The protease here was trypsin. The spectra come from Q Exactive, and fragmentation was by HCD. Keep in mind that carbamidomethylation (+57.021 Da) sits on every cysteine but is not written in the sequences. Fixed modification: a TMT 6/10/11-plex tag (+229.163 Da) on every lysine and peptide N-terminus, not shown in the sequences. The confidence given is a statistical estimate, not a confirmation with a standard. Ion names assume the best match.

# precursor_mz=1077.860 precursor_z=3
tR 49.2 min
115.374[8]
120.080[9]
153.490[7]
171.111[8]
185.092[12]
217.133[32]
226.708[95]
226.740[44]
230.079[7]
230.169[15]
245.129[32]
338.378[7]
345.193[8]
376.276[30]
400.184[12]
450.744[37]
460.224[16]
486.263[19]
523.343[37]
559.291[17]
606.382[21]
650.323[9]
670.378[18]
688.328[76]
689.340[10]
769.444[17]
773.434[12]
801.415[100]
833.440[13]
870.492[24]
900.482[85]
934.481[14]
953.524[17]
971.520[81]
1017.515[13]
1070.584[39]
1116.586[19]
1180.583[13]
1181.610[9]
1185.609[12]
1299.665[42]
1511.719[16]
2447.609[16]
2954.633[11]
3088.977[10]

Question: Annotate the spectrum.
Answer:
y1+ 376.276
y2+ 523.343
y3+ 670.378
y4+ 833.440
y5+ 934.481
b1+ 345.193
b2+ 460.224
b3+ 559.291
b4+ 688.328
b5+ 801.415
b6+ 900.482
b7+ 971.520
b8+ 1070.584
b10+ 1299.665
y3-CH4SO+ 606.382
y4-CH4SO+ 769.444
y5-CH4SO+ 870.492
y6-CH4SO+ 1017.515
y7-CH4SO+ 1180.583
y10-CH4SO+ 1511.719
b7-H2O+ 953.524
internal VA 171.111
internal PF-CO 217.133
internal ND 230.079
internal PF 245.129
internal AVND 400.184
internal PFITTE 689.340
imm F 120.080
whole tag 230.169

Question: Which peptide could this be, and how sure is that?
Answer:
  DDVELVAVNDPFITTEYM[Oxidation]TYM[Oxidation]FK: very strong

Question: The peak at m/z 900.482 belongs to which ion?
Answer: mz=900.482; ion=b6+; description=the first 6 residues (DDVELV), charge 1+

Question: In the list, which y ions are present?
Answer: y1, y2, y3, y4 and y5.

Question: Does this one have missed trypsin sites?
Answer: Count: 0.

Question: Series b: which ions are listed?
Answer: b1, b2, b3, b4, b5, b6, b7, b8 and b10.